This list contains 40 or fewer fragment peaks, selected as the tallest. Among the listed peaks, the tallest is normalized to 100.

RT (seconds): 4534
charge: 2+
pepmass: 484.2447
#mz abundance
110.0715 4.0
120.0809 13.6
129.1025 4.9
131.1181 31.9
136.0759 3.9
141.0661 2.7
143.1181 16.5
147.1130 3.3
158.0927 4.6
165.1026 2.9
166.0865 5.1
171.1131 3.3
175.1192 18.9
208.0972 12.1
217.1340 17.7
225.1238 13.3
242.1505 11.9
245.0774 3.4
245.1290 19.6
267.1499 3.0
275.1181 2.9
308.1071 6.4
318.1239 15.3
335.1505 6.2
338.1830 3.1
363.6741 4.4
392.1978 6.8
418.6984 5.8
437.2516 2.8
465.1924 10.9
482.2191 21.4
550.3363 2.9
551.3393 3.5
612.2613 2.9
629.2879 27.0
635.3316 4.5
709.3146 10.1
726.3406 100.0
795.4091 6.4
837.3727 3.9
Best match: IQPFFC(cam)R
Estimated confidence: 99%
Modified residues: carbamidomethylation on C6; Calculated monoisotopic mass: 966.4746 Da; Mass error: +0.3 ppm; Intensity explained: 71%; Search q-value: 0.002; Observed mass: 966.475 Da; Stretches of unproven order: I1-Q2
Peak annotations: immonium F at 120.08 | y1-NH3 at 158.09 | y1 at 175.12 | internal-PF-CO at 217.13 | b2-NH3 at 225.12 | b2 at 242.15 | internal-PF at 245.13 | internal-FC(cam) at 308.11 | y2-NH3 at 318.12 | y2 at 335.15 | y5++ at 363.67 | internal-PFF at 392.20 | y3-NH3 at 465.19 | y3 at 482.22 | y4-NH3 at 612.26 | y4 at 629.29 | y5-NH3 at 709.31 | y5 at 726.34 | y6-NH3 at 837.37

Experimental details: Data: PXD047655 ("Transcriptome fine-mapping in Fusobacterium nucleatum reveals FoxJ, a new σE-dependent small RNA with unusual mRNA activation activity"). The sample material stems from Fusobacterium nucleatum subsp. nucleatum ATCC 23726. Protease used: trypsin. Precursors were fragmented using HCD; instrument: Orbitrap Fusion.